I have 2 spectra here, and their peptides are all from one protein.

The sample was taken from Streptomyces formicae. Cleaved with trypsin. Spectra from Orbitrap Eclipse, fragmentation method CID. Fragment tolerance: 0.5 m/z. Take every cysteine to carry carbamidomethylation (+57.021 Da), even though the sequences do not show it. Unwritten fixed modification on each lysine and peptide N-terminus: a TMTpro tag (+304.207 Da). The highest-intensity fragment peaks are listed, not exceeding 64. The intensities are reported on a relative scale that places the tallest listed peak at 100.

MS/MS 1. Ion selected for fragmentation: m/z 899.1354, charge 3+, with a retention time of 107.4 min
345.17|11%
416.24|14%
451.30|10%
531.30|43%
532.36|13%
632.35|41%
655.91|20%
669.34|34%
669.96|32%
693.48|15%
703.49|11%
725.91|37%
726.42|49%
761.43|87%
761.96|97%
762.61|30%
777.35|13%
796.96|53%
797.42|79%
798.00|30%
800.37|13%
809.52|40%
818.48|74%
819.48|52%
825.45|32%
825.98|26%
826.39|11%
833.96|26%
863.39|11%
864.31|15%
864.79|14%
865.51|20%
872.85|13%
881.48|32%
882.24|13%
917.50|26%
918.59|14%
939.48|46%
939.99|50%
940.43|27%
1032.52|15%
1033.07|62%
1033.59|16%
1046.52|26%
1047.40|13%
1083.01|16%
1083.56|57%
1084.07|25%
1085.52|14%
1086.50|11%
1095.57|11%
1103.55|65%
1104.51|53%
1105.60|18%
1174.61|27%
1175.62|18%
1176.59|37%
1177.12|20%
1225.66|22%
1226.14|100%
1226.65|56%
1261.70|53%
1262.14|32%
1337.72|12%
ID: GFALDGTELELAAGEVWTDAVAR
Posterior probability: 99%
Other contenders: none
Annotation:
345.17 → y3
416.24 → y4
531.30 → y5
632.35 → y6
818.48 → y7
917.50 → y8
1046.52 → y9
1103.55 → y10
1174.61 → y11
693.48 → b4
1095.57 → b8
1337.72 → b10
725.91 → b11^2
761.43 → b12^2
797.42 → b13^2
825.45 → b14^2
939.99 → b16^2
1032.52 → b17^2
1083.01 → b18^2
1225.66 → b21^2
800.37 → y7-H2O
865.51 → b6 or y16^2
532.36 → y5 M+1
918.59 → y8 M+1
1047.40 → y9 M+1
1104.51 → y10 M+1
1175.62 → y11 M+1

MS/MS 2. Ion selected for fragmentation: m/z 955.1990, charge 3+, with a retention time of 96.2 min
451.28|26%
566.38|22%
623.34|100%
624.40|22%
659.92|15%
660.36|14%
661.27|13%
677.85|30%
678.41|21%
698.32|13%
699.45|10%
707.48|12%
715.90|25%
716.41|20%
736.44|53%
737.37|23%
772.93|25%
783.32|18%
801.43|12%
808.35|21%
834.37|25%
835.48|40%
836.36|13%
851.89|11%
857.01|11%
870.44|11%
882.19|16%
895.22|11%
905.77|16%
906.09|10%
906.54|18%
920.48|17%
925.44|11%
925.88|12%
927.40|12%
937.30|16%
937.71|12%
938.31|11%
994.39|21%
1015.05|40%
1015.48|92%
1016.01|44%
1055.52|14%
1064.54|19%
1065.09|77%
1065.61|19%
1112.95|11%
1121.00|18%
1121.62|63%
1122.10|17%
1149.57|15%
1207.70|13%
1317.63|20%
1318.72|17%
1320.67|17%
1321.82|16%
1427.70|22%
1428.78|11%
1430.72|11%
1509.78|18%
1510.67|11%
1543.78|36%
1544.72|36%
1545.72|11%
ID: EADDTGTPLLLIGGGSNLVIGDK
Posterior probability: 99%
Other contenders: none
Annotation:
451.28 → y1
566.38 → y2
623.34 → y3
736.44 → y4
835.48 → y5
1320.67 → y11
1065.61 → y19^2
994.39 → b7
1317.63 → b10
1430.72 → b11
715.90 → b11^2
1543.78 → b12
801.43 → b13^2
1015.48 → b18^2
1064.54 → b19^2
1121.62 → b20^2
1055.52 → b19-H2O^2
808.35 → a5
1149.57 → y8 or b21^2
624.40 → y3 M+1
737.37 → y4 M+1
1318.72 → b10 M+1
1321.82 → y11 M+1
1544.72 → b12 M+1

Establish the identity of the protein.
UDP-N-acetylenolpyruvoylglucosamine reductase (murB, A0A291QDK7).

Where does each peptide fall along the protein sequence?
EADDTGTPLLLIGGGSNLVIGDK (39-61), GFALDGTELELAAGEVWTDAVAR (74-96).

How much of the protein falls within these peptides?
Coverage by residue: 46 of 351 (13%).